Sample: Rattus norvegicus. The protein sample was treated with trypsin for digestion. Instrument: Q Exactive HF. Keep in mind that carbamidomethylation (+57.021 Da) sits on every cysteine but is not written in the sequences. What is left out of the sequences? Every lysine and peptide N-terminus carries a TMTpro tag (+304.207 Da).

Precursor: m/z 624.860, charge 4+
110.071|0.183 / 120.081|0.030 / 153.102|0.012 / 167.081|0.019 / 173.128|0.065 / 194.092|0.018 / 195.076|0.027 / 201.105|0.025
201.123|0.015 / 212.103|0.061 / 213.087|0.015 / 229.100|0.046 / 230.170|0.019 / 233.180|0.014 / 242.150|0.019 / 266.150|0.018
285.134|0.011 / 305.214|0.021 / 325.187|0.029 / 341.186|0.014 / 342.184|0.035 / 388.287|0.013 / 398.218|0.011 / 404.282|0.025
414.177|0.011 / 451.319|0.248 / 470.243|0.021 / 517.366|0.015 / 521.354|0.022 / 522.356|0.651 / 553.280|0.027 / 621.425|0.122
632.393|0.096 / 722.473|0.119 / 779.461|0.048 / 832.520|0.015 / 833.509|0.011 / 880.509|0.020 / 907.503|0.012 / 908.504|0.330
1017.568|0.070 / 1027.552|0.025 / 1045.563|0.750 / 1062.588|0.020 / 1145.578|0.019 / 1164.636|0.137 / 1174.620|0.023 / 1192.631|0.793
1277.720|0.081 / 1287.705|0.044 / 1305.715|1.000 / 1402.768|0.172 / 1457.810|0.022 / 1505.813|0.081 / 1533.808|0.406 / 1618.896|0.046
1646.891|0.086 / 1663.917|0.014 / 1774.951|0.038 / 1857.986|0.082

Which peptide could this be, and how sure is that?
VLDFEHFLPMLQTVAK, high

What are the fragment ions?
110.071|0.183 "H immonium" / 120.081|0.030 "F immonium" / 153.102|0.012 "unassigned" / 167.081|0.019 "unassigned" / 173.128|0.065 "internal TV-CO" / 194.092|0.018 "unassigned" / 195.076|0.027 "unassigned" / 201.105|0.025 "internal PM-CO"
201.123|0.015 "internal TV" / 212.103|0.061 "unassigned" / 213.087|0.015 "unassigned" / 229.100|0.046 "internal PM" / 230.170|0.019 "unassigned" / 233.180|0.014 "unassigned" / 242.150|0.019 "internal LQ" / 266.150|0.018 "unassigned"
285.134|0.011 "internal HF" / 305.214|0.021 "cleaved tag" / 325.187|0.029 "unassigned" / 341.186|0.014 "unassigned" / 342.184|0.035 "internal LPM" / 388.287|0.013 "unassigned" / 398.218|0.011 "internal HFL" / 404.282|0.025 "b1+"
414.177|0.011 "internal FEH" / 451.319|0.248 "y1+" / 470.243|0.021 "internal PMLQ" / 517.366|0.015 "b2+" / 521.354|0.022 "unassigned" / 522.356|0.651 "y2+" / 553.280|0.027 "unassigned" / 621.425|0.122 "y3+"
632.393|0.096 "b3+" / 722.473|0.119 "y4+" / 779.461|0.048 "b4+" / 832.520|0.015 "y5-H2O+" / 833.509|0.011 "y5-NH3+" / 880.509|0.020 "a5+" / 907.503|0.012 "unassigned" / 908.504|0.330 "b5+"
1017.568|0.070 "a6+" / 1027.552|0.025 "b6-H2O+" / 1045.563|0.750 "b6+" / 1062.588|0.020 "unassigned" / 1145.578|0.019 "unassigned" / 1164.636|0.137 "a7+" / 1174.620|0.023 "b7-H2O+" / 1192.631|0.793 "b7+"
1277.720|0.081 "a8+" / 1287.705|0.044 "b8-H2O+" / 1305.715|1.000 "b8+" / 1402.768|0.172 "b9+" / 1457.810|0.022 "unassigned" / 1505.813|0.081 "a10+" / 1533.808|0.406 "b10+" / 1618.896|0.046 "a11+"
1646.891|0.086 "b11+" / 1663.917|0.014 "unassigned" / 1774.951|0.038 "b12+" / 1857.986|0.082 "b13-H2O+"

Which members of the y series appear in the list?
y1, y2, y3 and y4.

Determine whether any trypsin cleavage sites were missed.
None.